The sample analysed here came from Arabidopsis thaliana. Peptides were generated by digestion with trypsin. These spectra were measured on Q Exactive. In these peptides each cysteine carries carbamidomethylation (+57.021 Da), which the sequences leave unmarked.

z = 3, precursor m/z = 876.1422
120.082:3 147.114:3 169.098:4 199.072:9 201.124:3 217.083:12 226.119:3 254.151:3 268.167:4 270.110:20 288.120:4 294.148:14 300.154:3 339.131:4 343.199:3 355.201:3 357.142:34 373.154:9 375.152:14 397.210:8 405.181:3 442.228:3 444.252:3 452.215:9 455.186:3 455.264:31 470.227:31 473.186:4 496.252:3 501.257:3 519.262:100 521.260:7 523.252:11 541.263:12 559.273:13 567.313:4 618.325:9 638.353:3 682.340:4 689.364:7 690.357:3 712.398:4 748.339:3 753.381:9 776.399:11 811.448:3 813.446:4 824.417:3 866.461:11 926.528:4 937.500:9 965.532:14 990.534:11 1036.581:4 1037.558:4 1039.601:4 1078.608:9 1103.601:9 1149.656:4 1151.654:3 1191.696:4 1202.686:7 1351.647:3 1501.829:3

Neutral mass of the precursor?
Neutral mass = 3 × (m/z − 1.00728) = 2625.405 Da.

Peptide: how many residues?
Its length is 26 residues.

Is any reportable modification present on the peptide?
Yes. What should be reported: oxidation on M25.

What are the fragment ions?
519.262: y4; 357.142: b4-H2O; 455.264: y4-CH4SO; 470.227: b5-H2O; 270.110: b3-H2O; 294.148: y2; 375.152: b4; 559.273: b6; 217.083: b2; 541.263: b6-H2O; 776.399: y7; 990.534: y9; 373.154: PQM(+15.99) internal; 618.325: y5; 199.072: b2-H2O; 1103.601: y10; 397.210: PAVE internal; 689.364: y6; 1202.686: y11; 268.167: PAV internal; 288.120: b3; 813.446: y8-CH4SO; 712.398: y7-CH4SO; 169.098: AP internal; 926.528: y9-CH4SO; 567.313: PAVEGI internal; 300.154: AVE internal; 226.119: PQ internal; 1501.829: y14; 147.114: y1; 343.199: ASIA internal; 201.124: SI internal; 355.201: SAVP internal; 405.181: y3-NH3

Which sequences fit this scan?
1) DTASIAPAVEGIDALVILTSAVPQM(+15.99)K	very high, 99%

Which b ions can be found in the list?
b2, b3, b4 and b6.

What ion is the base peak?
Peak m/z 519.262 -> y4: the last 4 residues (PQMK), charge 1+.

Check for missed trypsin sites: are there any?
Zero missed sites.